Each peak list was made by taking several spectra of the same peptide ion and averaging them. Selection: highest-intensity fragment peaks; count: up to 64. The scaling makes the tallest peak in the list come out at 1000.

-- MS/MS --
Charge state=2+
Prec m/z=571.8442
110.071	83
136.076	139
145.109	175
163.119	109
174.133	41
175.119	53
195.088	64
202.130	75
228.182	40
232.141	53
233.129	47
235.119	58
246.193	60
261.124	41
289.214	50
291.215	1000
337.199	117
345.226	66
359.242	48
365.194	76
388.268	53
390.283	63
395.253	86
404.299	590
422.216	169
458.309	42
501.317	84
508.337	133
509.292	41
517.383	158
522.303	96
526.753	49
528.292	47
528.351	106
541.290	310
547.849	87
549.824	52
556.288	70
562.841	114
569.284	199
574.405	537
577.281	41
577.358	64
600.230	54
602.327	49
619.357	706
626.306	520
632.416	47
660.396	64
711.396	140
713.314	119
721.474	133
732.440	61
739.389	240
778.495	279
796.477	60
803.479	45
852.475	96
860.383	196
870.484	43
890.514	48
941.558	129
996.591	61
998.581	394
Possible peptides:
1. (itraq4)-GYGFGLIK(itraq4): 99%
Elemental formula: C50[13C]6H87N11[15N]2O12
Interpreted peaks:
136.076	Imm-Y
145.109	tag ion
174.133	a1
202.130	b1
291.215	y1
337.199	a2
365.194	b2
404.299	y2
422.216	b3
517.383	y3
541.290	a4
562.841	prec-H2O^2
569.284	b4
574.405	y4
626.306	b5
711.396	a6
721.474	y5
739.389	b6
778.495	y6
852.475	b7
941.558	y7

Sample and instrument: Taxonomy: Plasmodium falciparum. Fragmentation mode: HCD.